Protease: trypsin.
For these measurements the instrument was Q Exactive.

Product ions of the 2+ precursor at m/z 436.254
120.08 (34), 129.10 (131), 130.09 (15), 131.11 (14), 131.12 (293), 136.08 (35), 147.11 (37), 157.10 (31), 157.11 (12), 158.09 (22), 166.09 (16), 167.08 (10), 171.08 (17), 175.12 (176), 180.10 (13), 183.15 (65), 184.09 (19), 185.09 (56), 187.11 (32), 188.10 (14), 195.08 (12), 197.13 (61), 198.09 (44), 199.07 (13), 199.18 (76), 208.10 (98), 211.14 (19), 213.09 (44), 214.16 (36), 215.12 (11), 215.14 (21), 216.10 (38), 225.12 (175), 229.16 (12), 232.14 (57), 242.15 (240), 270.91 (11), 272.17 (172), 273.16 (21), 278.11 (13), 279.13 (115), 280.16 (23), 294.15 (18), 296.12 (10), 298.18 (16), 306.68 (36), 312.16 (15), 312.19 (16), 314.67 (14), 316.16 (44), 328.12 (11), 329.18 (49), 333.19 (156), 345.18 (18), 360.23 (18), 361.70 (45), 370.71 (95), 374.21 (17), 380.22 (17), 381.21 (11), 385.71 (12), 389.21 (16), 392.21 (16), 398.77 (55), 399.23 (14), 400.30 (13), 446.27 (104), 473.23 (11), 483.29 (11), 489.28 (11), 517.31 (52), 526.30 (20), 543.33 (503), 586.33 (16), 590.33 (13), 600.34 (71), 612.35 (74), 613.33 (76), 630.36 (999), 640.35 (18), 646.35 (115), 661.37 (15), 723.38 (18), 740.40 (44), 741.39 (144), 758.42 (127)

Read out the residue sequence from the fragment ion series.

For the precursor at m/z 436.254 in charge state 2+, the neutral mass is 870.493 Da.

y ions read from the C-terminal end; the starting point is water plus a proton (19.018):
y1 175.12: +156.10 = R
y2 232.14: +57.02 = G
y3 333.19: +101.05 = T
y4 446.27: +113.08 = L/I
y5 543.33: +97.06 = P
y6 630.36: +87.03 = S
y7 758.42: +128.06 = Q
From the final y ion to the full peptide (MH+): 113.08 = L/I

Reading the b ions from the N-terminus, with a proton (1.007) as the start:
b2 242.15: +241.14 = a gap that fits L/I + Q (order open)
b3 329.18: +87.03 = S

Matched to IQSPLTGR, 870.492 Da calc. The ladders do not distinguish L from I.

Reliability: 99%
Explained peaks: 630.36: y_6; 543.33: y_5; 242.15: b_2; 175.12: y_1; 225.12: b_2-NH3; 272.17: y_5^2+; 333.19: y_3; 741.39: y_7-NH3; 758.42: y_7; 446.27: y_4; 370.71: y_7-H2O^2+; 613.33: y_6-NH3; 612.35: y_6-H2O; 183.15: PL-CO internal; 197.13: LT-H2O internal; 232.14: y_2; 185.09: SP internal; 329.18: b_3; 740.40: y_7-H2O; 198.09: QS-H2O internal; 316.16: y_3-NH3; 216.10: QS internal; 306.68: y_6-H2O^2+; 214.16: a_2; 157.10: SP-CO internal; 280.16: SPL-H2O internal; 158.09: y_1-NH3; 215.14: LT internal; 526.30: y_5-NH3; 211.14: PL internal; 312.19: PLT internal; 298.18: SPL internal; 312.16: b_3-NH3; 188.10: QS-CO internal; 399.23: SPLT internal; 157.11: y_1-H2O; 215.12: y_2-NH3; 167.08: SP-H2O internal